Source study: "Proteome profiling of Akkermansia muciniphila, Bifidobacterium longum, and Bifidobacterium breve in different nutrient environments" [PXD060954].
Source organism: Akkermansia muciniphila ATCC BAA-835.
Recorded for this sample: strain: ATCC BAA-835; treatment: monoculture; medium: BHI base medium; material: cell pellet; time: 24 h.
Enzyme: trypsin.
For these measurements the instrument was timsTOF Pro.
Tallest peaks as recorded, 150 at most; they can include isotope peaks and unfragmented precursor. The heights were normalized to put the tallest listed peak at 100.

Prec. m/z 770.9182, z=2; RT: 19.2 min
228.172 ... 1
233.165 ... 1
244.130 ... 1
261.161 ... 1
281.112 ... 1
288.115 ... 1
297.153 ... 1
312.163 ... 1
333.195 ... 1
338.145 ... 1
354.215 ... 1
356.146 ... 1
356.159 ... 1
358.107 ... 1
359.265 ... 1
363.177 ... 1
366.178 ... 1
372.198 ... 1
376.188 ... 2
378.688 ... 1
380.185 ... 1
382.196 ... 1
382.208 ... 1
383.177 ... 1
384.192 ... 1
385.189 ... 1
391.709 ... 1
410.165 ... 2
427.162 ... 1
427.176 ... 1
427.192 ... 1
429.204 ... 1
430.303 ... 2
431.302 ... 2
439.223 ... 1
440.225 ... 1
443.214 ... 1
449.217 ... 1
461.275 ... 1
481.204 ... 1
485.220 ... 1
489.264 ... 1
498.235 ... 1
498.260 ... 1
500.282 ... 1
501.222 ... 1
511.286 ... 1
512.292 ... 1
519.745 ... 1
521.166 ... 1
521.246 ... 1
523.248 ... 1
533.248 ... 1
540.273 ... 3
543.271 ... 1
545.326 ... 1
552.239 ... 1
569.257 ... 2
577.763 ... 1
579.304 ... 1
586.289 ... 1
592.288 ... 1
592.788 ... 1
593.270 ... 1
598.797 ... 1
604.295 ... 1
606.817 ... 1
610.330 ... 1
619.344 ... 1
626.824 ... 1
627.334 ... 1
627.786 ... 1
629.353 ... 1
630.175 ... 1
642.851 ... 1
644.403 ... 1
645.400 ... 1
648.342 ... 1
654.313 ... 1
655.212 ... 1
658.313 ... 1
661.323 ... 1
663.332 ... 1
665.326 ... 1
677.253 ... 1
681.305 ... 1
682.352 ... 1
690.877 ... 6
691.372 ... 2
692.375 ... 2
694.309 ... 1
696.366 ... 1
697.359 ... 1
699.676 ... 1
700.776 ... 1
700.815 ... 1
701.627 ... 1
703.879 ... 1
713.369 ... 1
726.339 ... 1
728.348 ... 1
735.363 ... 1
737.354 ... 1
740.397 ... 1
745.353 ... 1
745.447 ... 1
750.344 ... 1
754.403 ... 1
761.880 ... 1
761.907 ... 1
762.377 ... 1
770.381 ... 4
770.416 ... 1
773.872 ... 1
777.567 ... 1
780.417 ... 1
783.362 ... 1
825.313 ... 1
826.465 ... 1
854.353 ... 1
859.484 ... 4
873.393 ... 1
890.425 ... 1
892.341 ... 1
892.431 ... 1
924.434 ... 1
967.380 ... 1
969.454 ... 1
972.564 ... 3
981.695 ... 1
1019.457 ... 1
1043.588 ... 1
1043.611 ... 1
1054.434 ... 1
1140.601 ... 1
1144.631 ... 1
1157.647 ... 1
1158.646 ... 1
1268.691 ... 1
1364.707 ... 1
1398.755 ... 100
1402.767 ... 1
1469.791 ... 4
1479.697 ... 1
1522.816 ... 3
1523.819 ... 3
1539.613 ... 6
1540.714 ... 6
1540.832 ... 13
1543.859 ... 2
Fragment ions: 359.265 -> y3 +LVK | 430.303 -> y4 +A | 545.326 -> y5 +D | 644.403 -> y6 +V | 745.447 -> y7 +T | 859.484 -> y8 +N | 972.564 -> y9 +I | 1043.611 -> y10 +A | 1157.647 -> y11 +N | 1398.755 -> y14 +PGS | 1469.791 -> y15 +A | 297.153 -> b4 | 384.192 -> b5 +S | 498.235 -> b6 +N | 569.257 -> b7 +A | 682.352 -> b8 +I | 228.172 -> y2-H2O | 1140.601 -> y11-NH3 | 642.851 -> y13-NH3 2+ | 690.877 -> y14-H2O 2+ | 366.178 -> b5-H2O | 481.204 -> b6-NH3 | 552.239 -> b7-NH3 | 665.326 -> b8-NH3 | 761.907 -> parent-H2O 2+ | 1540.832 -> parent | 427.192 -> int. PGSNA | 540.273 -> int. PGSNAI | 1158.646 -> y11 M+1
Hits:
* AAPGSNAINTVDALVK	probable, 90%
Modified residues: none; Chemical formula: C66H113N19O23; Precursor error: -2.5 ppm; Protein match: Transporter, hydrophobe/amphiphile efflux-1 (HAE1) family (Amuc_2042, B2UP81); Organism: Akkermansia muciniphila; Observed mass: 1539.822 Da; Cleavage: one end was not made by the enzyme; Order not fixed by the main ion series: P3-G4, L14-K16